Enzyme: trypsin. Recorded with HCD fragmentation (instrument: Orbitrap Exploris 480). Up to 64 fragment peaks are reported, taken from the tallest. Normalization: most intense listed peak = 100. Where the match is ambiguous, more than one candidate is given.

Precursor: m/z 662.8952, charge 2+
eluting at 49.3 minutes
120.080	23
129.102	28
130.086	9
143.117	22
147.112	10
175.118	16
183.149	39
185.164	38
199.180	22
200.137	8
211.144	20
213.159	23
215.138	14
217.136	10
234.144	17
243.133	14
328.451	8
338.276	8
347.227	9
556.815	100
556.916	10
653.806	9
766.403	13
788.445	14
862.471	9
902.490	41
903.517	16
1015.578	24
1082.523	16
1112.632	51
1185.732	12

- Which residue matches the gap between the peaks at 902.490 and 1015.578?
  A gap of 113.088 fits leucine or isoleucine (L/I), residue mass 113.084.

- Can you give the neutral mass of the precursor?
  It comes to 1323.776 Da, via (m/z − 1.00728) × 2.

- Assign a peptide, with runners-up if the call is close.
  IVPLNNLDVLSK [confident]

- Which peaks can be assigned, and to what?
  129.10 = y1-18, 130.09 = y1-17, 147.11 = y1, 183.15 = internal-PL-28, 185.16 = a2, 211.14 = internal-PL, 213.16 = b2, 234.14 = y2, 347.23 = y3, 556.82 = y10^2+, 788.45 = y7, 862.47 = b8-17, 902.49 = y8, 1015.58 = y9, 1112.63 = y10